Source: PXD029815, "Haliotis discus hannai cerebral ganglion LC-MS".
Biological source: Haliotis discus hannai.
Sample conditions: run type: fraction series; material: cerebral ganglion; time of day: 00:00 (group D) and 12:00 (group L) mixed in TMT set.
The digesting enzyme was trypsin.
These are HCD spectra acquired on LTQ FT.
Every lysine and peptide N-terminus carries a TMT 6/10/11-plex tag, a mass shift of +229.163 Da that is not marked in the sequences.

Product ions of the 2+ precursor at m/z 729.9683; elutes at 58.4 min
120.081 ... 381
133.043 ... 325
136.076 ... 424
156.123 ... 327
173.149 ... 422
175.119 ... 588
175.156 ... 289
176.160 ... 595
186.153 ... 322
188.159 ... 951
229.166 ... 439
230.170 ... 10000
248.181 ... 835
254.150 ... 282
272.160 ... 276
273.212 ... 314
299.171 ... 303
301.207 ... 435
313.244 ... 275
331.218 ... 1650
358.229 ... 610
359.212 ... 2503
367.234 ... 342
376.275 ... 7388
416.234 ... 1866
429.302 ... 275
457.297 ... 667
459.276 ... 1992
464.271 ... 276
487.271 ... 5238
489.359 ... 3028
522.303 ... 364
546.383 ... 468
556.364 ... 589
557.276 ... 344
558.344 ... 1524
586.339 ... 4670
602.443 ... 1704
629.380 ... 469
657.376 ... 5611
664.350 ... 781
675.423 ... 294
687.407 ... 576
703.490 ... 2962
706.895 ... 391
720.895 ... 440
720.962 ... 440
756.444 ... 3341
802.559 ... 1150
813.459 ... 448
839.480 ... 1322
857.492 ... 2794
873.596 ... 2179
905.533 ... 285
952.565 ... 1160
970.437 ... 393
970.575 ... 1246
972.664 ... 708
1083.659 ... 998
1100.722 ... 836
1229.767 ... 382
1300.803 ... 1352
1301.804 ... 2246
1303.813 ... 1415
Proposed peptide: EGAVAVTLIK
Est. probability: 0.99
PTMs: only the fixed ones; Theoretical neutral mass: 1457.9223 Da; Precursor mass error: -0.2 ppm; Matched intensity: 77%; Bond coverage: 9 of 9; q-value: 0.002; From protein: Glycerol-3-phosphate dehydrogenase [NAD(+)] (Gpdc2, A0A4Y1XUI4); Position in protein: 114-123; Observed mass: 1457.922 Da; Order not fixed by the main ion series: none
Explained peaks:
120.081 ... 381 <unknown>
133.043 ... 325 <unknown>
136.076 ... 424 <unknown>
156.123 ... 327 <unknown>
173.149 ... 422 <unknown>
175.119 ... 588 <unknown>
175.156 ... 289 <unknown>
176.160 ... 595 <unknown>
186.153 ... 322 <unknown>
188.159 ... 951 <unknown>
229.166 ... 439 <unknown>
230.170 ... 10000 <whole tag>
248.181 ... 835 <unknown>
254.150 ... 282 <internal AVT-H2O>
272.160 ... 276 <internal AVT>
273.212 ... 314 <unknown>
299.171 ... 303 <internal GAVA>
301.207 ... 435 <unknown>
313.244 ... 275 <unknown>
331.218 ... 1650 <a1>
358.229 ... 610 <unknown>
359.212 ... 2503 <b1>
367.234 ... 342 <unknown>
376.275 ... 7388 <y1>
416.234 ... 1866 <b2>
429.302 ... 275 <unknown>
457.297 ... 667 <unknown>
459.276 ... 1992 <a3>
464.271 ... 276 <unknown>
487.271 ... 5238 <b3>
489.359 ... 3028 <y2>
522.303 ... 364 <unknown>
546.383 ... 468 <unknown>
556.364 ... 589 <unknown>
557.276 ... 344 <unknown>
558.344 ... 1524 <a4>
586.339 ... 4670 <b4>
602.443 ... 1704 <y3>
629.380 ... 469 <a5>
657.376 ... 5611 <b5>
664.350 ... 781 <unknown>
675.423 ... 294 <unknown>
687.407 ... 576 <unknown>
703.490 ... 2962 <y4>
706.895 ... 391 <unknown>
720.895 ... 440 <unknown>
720.962 ... 440 <precursor-H2O^2>
756.444 ... 3341 <b6>
802.559 ... 1150 <y5>
813.459 ... 448 <unknown>
839.480 ... 1322 <b7-H2O>
857.492 ... 2794 <b7>
873.596 ... 2179 <y6>
905.533 ... 285 <unknown>
952.565 ... 1160 <b8-H2O>
970.437 ... 393 <unknown>
970.575 ... 1246 <b8>
972.664 ... 708 <y7>
1083.659 ... 998 <b9>
1100.722 ... 836 <y9>
1229.767 ... 382 <unknown>
1300.803 ... 1352 <unknown>
1301.804 ... 2246 <unknown>
1303.813 ... 1415 <unknown>